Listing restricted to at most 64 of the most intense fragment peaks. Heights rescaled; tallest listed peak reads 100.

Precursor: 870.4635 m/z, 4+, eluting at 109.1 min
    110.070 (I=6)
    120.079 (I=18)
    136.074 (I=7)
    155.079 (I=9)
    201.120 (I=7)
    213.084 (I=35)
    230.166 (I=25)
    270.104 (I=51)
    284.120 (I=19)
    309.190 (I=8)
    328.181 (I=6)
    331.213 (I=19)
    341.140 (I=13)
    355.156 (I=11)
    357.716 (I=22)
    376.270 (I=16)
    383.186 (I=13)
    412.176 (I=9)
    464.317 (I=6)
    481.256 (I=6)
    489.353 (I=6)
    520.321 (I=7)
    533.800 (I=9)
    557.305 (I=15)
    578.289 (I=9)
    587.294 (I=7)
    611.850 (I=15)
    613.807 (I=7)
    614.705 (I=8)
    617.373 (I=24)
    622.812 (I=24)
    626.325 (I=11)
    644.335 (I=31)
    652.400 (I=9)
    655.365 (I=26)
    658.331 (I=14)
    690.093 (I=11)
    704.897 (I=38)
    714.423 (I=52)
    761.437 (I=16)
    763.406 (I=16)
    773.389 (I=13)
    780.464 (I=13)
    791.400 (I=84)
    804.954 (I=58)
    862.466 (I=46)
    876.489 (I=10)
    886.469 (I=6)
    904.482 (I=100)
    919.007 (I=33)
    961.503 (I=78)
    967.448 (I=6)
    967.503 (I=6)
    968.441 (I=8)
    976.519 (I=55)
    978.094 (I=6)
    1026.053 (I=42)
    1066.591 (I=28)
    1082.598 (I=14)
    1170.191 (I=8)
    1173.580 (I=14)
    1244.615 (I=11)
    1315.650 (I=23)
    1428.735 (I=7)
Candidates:
1) (tmt)-TPESFLGPN(deam)AALVDLDSLVSRPGPTPPGSK(tmt), probability 98%
Modifications: a TMT 6/10/11-plex tag on the N-terminus, deamidation on N9 and a TMT 6/10/11-plex tag on K30; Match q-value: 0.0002; Taxon: Mus musculus; Stretches of unproven order: P2-E3, P8-N9, P22-T25, G28-S29
Peaks accounted for:
mz,ion
904.482,b6
791.400,b5
961.503,b7
804.954,y14^2
976.519,y17^2
714.423,y5
270.104,internal GPN(deam)
862.466,y15^2
1026.053,y18^2
704.897,y12^2
213.084,internal PN(deam)
919.007,y16^2
644.335,b4
1066.591,y9
655.365,y11^2
230.166,cleaved tag
617.373,y4
1315.650,b11
357.716,y5^2
284.120,internal PN(deam)A
331.213,b1
120.079,immonium F
761.437,y13^2
376.270,y1
763.406,a5
611.850,y10^2
557.305,b3
1082.598,y19^2
1173.580,b9
773.389,b5-H2O
383.186,internal LGPN(deam)
341.140,internal GPN(deam)A
626.325,b4-H2O
1244.615,b10
355.156,internal PN(deam)AA
876.489,a6
533.800,y9^2
155.079,internal GP
309.190,y4^2
201.120,internal SL
520.321,y3
1428.735,b12
328.181,internal LVD
886.469,b6-H2O

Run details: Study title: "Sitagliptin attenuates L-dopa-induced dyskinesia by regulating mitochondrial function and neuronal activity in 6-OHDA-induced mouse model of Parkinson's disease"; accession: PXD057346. Species: Mus musculus. The sample: run type: fraction series; material: striatum; mixed conditions: vehicle + L-dopa and sitagliptin + L-dopa; fraction: fraction 09. The proteins were cleaved with trypsin. Instrument: Orbitrap Exploris 240; fragmentation: HCD.